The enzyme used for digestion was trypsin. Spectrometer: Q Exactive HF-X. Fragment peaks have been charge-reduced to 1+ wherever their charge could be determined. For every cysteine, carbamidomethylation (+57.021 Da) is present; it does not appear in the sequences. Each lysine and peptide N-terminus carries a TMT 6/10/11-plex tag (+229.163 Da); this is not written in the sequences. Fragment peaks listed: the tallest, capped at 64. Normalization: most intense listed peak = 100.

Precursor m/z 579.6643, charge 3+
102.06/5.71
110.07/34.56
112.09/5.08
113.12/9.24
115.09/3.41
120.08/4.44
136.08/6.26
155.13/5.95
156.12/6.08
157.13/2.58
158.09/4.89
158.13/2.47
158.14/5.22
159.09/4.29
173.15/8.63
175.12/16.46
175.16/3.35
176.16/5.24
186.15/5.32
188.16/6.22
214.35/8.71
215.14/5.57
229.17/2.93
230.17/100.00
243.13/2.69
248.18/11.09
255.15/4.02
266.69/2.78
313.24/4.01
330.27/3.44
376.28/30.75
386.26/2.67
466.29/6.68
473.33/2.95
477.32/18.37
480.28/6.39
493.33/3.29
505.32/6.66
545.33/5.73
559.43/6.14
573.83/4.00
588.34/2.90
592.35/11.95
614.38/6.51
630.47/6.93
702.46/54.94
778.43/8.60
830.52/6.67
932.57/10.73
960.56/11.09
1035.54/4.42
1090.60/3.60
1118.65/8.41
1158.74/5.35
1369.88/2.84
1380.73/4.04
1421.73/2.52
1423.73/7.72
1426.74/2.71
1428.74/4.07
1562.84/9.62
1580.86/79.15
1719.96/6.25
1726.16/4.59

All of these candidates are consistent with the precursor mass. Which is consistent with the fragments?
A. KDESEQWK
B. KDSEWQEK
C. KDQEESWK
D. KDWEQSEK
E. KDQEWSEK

E fits best.

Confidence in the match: 99%
Explained peaks:
  230.17 intact tag
  702.46 b2
  376.28 y1
  592.35 y3
  778.43 y4
  830.52 b3
  505.32 y2
  480.28 b4^2
  559.43 a1
  102.06 imm(E)
  1035.54 y6
  159.09 imm(W)